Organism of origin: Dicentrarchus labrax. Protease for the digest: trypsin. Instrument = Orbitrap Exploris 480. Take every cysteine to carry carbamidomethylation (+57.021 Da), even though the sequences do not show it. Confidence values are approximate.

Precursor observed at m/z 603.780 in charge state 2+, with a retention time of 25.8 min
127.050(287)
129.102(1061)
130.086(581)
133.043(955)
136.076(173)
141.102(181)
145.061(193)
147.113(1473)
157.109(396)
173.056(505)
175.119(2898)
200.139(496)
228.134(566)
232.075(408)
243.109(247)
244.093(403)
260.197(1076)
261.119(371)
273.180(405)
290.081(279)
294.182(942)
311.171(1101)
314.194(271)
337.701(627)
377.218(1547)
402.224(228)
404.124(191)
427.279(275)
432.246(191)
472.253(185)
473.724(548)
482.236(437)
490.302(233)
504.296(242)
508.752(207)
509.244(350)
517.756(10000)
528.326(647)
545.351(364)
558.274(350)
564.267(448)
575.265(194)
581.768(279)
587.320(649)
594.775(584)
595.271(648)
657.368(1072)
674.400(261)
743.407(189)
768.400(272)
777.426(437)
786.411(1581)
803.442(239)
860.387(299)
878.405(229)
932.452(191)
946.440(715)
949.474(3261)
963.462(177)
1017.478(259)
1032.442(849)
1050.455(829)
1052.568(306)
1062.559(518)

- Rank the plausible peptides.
  * GDACEETLRR: 99%

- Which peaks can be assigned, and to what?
  175.119 y1, 545.351 y4, 674.400 y5, 337.701 y5++, 803.442 y6, 402.224 y6++, 963.462 y7, 482.236 y7++, 517.756 y8++, 575.265 y9++, 173.056 b2, 244.093 b3, 404.124 b4, 1032.442 b9, 157.109 y1-H2O, 314.194 y2-NH3, 427.279 y3-NH3, 528.326 y4-NH3, 657.368 y5-NH3, 786.411 y6-NH3, 946.440 y7-NH3, 473.724 y7-NH3++, 1017.478 y8-NH3, 508.752 y8-H2O++, 509.244 y8-NH3++, 145.061 a2, 594.775 precursor-H2O++, 595.271 precursor-NH3++, 232.075 int. AC, 290.081 int. CE, 133.043 imm(C(cam))

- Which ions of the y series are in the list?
  y1, y4, y5, y6, y7, y8 and y9.

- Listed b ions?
  b2, b3, b4 and b9.

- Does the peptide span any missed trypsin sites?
  The count is 1, after R9.